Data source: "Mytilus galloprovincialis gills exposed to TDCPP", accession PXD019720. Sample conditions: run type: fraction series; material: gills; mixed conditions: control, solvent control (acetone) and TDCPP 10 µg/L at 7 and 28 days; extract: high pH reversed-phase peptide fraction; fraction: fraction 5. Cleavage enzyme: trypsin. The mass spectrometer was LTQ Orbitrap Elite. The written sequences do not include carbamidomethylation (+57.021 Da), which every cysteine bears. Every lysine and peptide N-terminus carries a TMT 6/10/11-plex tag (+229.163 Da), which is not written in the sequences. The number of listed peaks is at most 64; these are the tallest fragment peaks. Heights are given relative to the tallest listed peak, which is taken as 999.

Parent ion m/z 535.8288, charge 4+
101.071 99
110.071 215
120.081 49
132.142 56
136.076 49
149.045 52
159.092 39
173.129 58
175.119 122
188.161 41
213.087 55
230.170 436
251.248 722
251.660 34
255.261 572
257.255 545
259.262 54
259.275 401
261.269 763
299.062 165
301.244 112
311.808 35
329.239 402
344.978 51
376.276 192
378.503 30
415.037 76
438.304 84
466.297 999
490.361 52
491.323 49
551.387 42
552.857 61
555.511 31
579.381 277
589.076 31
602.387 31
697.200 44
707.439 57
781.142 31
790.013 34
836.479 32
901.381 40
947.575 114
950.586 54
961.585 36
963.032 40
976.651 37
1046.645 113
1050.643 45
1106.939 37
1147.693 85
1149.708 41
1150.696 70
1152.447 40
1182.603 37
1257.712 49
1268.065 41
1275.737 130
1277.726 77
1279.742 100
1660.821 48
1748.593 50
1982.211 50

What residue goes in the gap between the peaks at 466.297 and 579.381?
The residue matching the gap of 113.084 is leucine or isoleucine (L/I), residue mass 113.084.

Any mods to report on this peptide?
No.

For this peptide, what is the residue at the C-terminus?
Residue: lysine (K).

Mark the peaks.
y1 (376.276), y5^2 (552.857), y6^2 (602.387), b1 (329.239), b2 (466.297), b3 (579.381), b4 (707.439), b5 (836.479), a1 (301.244), a2 (438.304), a3 (551.387), Q immonium (101.071), H immonium (110.071), tag ion (230.170)

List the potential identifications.
VHLQETVEELKK (99%)

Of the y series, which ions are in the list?
y1, y5 and y6.

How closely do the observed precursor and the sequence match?
With a calculated m/z of 535.8291, the error comes to -0.5 ppm.